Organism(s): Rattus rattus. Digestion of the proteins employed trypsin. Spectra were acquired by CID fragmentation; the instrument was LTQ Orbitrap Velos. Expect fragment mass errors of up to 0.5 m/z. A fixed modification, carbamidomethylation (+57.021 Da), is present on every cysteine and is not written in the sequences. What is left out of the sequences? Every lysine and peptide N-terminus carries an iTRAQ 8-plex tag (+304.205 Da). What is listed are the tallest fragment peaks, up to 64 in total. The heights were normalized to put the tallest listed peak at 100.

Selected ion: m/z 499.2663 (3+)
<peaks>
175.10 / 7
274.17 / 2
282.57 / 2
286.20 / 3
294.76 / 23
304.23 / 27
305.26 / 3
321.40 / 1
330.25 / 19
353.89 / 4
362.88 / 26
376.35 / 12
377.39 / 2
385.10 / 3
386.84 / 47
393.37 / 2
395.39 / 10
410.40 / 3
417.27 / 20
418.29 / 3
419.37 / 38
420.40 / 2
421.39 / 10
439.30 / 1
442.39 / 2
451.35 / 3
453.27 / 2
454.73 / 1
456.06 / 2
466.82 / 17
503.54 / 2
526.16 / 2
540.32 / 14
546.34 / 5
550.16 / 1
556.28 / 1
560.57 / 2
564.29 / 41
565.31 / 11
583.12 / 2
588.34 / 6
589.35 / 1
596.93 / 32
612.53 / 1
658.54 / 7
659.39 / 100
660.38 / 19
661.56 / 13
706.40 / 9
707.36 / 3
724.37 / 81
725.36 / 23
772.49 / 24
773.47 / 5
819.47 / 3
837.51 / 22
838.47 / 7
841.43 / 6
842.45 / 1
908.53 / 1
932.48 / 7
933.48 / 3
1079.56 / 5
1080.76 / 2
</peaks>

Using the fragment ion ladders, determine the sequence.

The precursor m/z of 499.2663 at charge 3+ translates to a neutral mass of 1494.777 Da.

y series, read from the C-terminus, beginning at water plus a proton (19.018):
y1 175.10: +156.08 = R
y2 304.23: +129.13 = E
y3 417.27: +113.04 = L/I
y4 564.29: +147.02 = F
y5 724.37: +160.08 = C(+57.02)
y6 837.51: +113.14 = L/I
y7 908.53: +71.02 = A
Taking the last y ion from MH+ leaves 587.25 = perhaps P + W, after taking off the terminal +304.21 (order unknown)

b ions, from the N-terminus, starting at a proton (1.007):
b1 376.35: +375.34 = A with the terminal +304.21
b3 588.34: +211.99 = perhaps D + P, or L/I + V (order unknown)
b4 659.39: +71.05 = A
b5 772.49: +113.10 = L/I
b6 932.48: +159.99 = C(+57.02)
b7 1079.56: +147.08 = F
Last b ion to whole peptide (MH+, less water): 398.21 = a gap that this step does not resolve

So far the sequence reads A<gap 211.99>ALCFLER, with masses in place of the unread parts. L = Leu or Ile.

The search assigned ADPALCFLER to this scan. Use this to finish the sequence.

DP weighs 212.080, for the gap of 211.99.
The peptide's calculated mass is 1494.781 Da.

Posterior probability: 99%
Annotation:
y1: 175.10
y2: 304.23
y3: 417.27
y4: 564.29
y5: 724.37
y5(2+): 362.88
y6: 837.51
y6(2+): 419.37
y7: 908.53
b1: 376.35
b3: 588.34
b3(2+): 294.76
b4: 659.39
b4(2+): 330.25
b5: 772.49
b5(2+): 386.84
b6: 932.48
b6(2+): 466.82
b7: 1079.56
b7(2+): 540.32
b8(2+): 596.93
y2-H2O: 286.20
y4-H2O: 546.34
y5-H2O: 706.40
y6-H2O: 819.47
y6-H2O(2+): 410.40
b1+i: 377.39
y3+i: 418.29
y4+i: 565.31
b3+i: 589.35
b4+i: 660.38
y5+i: 725.36
b5+i: 773.47
y6+i: 838.47
b6+i: 933.48
b7+i: 1080.76